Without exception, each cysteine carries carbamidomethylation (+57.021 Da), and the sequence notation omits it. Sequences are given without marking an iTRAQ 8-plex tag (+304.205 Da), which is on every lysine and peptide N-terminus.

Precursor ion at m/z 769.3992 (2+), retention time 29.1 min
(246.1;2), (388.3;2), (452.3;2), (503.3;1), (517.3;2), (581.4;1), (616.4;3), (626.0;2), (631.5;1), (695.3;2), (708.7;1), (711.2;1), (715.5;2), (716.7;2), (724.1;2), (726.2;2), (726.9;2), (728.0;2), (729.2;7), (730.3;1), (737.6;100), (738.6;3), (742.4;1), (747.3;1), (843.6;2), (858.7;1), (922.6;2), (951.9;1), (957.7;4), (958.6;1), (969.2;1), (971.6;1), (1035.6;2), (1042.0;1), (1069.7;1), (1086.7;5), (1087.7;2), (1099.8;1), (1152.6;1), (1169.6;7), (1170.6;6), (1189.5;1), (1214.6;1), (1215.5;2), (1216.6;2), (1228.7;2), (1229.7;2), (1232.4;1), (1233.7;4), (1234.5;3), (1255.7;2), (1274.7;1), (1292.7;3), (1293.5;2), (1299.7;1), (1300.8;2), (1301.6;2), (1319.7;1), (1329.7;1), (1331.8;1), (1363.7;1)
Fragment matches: [(1086.7, "y9"), (957.7, "y8"), (616.4, "y5"), (1292.7, "b8"), (922.6, "b5"), (246.1, "y2"), (715.5, "y6"), (1293.5, "b8 13C"), (1087.7, "y9 13C"), (958.6, "y8 13C")]
Proposed peptides:
1) M[Oxidation]ENQVLQEAR (0.90)
Precursor mass error: -2.2 ppm | Explained intensity: 12% | Source protein: Brefeldin A-inhibited guanine nucleotide-exchange protein 2 (Arfgef2, Q7TSU1) | Observed mass: 1536.784 Da | Residues whose order the peaks leave open: N3-Q4, L6-E8, A9-R10

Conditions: Organism: Rattus rattus. Experimental condition: material: INS-1E insulinoma cells; strain: INS-1E. Protease used: trypsin. Precursors were fragmented using CID; instrument: LTQ Orbitrap Velos. Fragment m/z values are accurate only to about 0.5.